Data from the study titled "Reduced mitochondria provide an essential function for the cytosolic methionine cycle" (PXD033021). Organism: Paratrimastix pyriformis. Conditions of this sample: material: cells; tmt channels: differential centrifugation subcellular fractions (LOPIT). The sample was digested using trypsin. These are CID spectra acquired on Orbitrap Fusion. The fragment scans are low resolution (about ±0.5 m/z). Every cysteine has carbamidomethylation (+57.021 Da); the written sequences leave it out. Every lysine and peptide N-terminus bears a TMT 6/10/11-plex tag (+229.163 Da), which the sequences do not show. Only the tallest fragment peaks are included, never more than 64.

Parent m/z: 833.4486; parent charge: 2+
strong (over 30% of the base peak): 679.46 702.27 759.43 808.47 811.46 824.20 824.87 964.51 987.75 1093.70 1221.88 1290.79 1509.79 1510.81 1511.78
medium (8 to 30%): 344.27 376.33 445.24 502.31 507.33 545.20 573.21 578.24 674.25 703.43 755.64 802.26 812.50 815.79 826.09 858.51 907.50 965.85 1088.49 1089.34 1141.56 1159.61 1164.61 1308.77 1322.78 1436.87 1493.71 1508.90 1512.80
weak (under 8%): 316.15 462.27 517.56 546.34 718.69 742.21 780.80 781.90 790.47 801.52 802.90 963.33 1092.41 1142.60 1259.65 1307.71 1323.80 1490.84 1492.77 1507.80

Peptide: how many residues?
The peptide is 12 residues long.

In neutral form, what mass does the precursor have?
Applying (m/z − 1.00728) × 2 yields 1664.883 Da.

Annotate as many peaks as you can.
824.87 -> precursor-H2O(2+), 964.51 -> y7, 702.27 -> b5, 679.46 -> y4, 808.47 -> y5, 1290.79 -> b11, 1221.88 -> y10, 1093.70 -> y8, 759.43 -> b6, 376.33 -> y1, 507.33 -> y2, 1159.61 -> b10, 858.51 -> b7, 502.31 -> b3, 344.27 -> b1, 1322.78 -> y11, 1164.61 -> y9, 703.43 -> b5 M+1, 1088.49 -> b9, 445.24 -> b2, 907.50 -> y6, 1141.56 -> b10-H2O, 1089.34 -> b9 M+1, 790.47 -> y5-H2O, 1323.80 -> y11 M+1, 316.15 -> a1

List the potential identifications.
NTGAEGVETAMK
Chance of being right: 0.99
Alternatives: nothing close

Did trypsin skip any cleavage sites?
Zero missed sites.

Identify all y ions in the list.
y1, y2, y4, y5, y6, y7, y8, y9, y10 and y11.